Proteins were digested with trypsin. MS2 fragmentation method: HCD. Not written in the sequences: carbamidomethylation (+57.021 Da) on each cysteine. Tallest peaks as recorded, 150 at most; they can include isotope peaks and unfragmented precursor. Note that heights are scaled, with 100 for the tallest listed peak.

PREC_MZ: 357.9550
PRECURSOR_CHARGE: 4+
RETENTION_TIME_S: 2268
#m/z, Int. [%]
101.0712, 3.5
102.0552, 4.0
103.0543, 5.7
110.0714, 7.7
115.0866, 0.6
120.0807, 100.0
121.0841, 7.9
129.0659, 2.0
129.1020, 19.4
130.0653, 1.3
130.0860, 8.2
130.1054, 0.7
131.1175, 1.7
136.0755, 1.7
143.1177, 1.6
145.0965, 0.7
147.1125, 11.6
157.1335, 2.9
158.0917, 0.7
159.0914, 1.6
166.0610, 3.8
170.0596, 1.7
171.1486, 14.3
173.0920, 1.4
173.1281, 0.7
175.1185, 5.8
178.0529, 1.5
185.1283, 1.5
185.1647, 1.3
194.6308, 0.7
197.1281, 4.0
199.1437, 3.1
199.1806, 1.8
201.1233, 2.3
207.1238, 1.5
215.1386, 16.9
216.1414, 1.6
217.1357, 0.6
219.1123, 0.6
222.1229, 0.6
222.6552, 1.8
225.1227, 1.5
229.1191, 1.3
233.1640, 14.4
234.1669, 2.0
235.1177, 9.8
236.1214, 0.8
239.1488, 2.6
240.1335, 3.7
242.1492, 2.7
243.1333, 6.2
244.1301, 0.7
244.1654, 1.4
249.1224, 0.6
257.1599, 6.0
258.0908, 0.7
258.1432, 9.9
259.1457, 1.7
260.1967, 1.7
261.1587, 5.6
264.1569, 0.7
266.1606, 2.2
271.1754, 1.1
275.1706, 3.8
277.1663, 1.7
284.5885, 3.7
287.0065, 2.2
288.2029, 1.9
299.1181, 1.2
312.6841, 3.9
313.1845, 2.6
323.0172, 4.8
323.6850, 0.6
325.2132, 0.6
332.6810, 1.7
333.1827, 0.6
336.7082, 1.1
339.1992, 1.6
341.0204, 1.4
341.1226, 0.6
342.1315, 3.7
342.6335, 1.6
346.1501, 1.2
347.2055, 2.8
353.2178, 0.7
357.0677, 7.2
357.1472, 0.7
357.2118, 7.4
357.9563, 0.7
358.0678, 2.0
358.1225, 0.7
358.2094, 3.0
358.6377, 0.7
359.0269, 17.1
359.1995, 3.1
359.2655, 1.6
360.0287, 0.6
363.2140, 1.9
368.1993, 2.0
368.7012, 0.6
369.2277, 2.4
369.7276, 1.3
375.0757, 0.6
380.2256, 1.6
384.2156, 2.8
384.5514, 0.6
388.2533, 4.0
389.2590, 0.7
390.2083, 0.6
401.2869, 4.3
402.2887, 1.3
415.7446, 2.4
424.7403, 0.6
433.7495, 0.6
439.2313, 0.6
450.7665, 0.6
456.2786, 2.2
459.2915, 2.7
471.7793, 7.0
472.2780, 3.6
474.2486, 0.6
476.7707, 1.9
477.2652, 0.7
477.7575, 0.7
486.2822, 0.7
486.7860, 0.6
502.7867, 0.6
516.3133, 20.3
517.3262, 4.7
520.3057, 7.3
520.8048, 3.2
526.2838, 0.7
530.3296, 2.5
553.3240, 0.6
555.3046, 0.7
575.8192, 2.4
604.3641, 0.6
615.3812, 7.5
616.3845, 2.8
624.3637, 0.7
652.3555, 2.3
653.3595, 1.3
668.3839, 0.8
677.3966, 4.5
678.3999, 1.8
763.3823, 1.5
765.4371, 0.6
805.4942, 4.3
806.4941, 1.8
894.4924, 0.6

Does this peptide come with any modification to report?
No, none to report.

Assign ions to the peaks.
y1 at 147.1125 | y2 at 275.1706 | y3 at 388.2533 | y3++ at 194.6308 | y4 at 459.2915 | y5 at 530.3296 | y6 at 677.3966 | y6++ at 339.1992 | y7 at 805.4942 | y8++ at 471.7793 | y9++ at 520.3057 | y9+++ at 347.2055 | b2 at 261.1587 | y1-H2O at 129.1020 | y1-NH3 at 130.0860 | y2-H2O at 257.1599 | y2-NH3 at 258.1432 | y10-H2O++ at 575.8192 | a2 at 233.1640 | prec++++ at 357.9563 | int. AL-CO at 157.1335 | int. AL at 185.1283 | int. PH-CO at 207.1238 | int. LE-CO at 215.1386 | int. FA at 219.1123 | int. LE-H2O at 225.1227 | int. PH at 235.1177 | int. LQ at 242.1492 | int. LE at 243.1333 | int. HK at 266.1606 | int. ALQ at 313.1845 | int. PHK at 363.2140 | int. PHKFAA at 652.3555 | Imm-Q at 101.0712 | Imm-E at 102.0552 | Imm-H at 110.0714 | Imm-F at 120.0807 | Imm-F isotope at 121.0841 | y1-H2O isotope at 130.1054 | int. LE-CO isotope at 216.1414 | a2 isotope at 234.1669 | int. PH isotope at 236.1214 | y2-NH3 isotope at 259.1457 | y3 isotope at 389.2590 | y8++ isotope at 472.2780 | y9++ isotope at 520.8048 | int. PHKFAA isotope at 653.3595 | y6 isotope at 678.3999 | y7 isotope at 806.4941

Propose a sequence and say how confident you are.
FLEPHKFAALQK
How sure: 99%
Other contenders: -

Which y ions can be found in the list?
y1, y2, y3, y4, y5, y6, y7, y8 and y9.

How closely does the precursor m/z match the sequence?
Expected m/z 357.9554; deviation -1.1 ppm.